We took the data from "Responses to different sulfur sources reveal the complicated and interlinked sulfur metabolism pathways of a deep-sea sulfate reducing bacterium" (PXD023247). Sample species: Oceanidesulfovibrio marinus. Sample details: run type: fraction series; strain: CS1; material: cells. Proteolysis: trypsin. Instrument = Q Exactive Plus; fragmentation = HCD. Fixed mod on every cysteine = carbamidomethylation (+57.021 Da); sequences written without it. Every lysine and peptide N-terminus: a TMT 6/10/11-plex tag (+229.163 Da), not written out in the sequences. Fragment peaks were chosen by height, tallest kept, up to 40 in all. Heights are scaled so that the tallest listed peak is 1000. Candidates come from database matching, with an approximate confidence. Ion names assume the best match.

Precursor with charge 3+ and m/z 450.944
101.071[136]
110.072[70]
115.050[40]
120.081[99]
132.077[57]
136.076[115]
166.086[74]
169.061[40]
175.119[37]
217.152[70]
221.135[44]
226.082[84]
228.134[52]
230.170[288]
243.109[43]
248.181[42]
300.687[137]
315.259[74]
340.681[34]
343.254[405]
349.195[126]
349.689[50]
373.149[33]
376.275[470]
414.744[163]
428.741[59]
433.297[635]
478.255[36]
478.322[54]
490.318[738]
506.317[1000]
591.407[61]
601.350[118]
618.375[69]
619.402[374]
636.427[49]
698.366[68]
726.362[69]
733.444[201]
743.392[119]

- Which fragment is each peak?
  y1 +K 376.275, y2 +G 433.297, y2^2 217.152, y3 +G 490.318, y4 +Q 618.375, b1 +I 343.254, b2 +Y 506.317, b3 +I 619.402, b4 +N 733.444, y4-NH3 601.350, y6-NH3^2 414.744, a1 315.259, a2 478.322, a3 591.407, GG internal 115.050, IN internal 228.134, NQ internal 243.109, Q immonium 101.071, Y immonium 136.076, intact tag 230.170

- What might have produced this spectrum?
  #1 IYINQGGK	firm

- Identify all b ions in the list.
  b1, b2, b3 and b4.

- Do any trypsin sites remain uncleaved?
  None were missed.

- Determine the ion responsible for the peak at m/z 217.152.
  It is y2^2 at m/z 217.152: the last 2 residues (GK), charge 2+.

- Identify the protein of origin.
  Curli production assembly/transport component CsgG (E8L03_15730, A0ABX6NI27), residues 317 to 324; the same sequence is also encoded elsewhere (other genes: 1).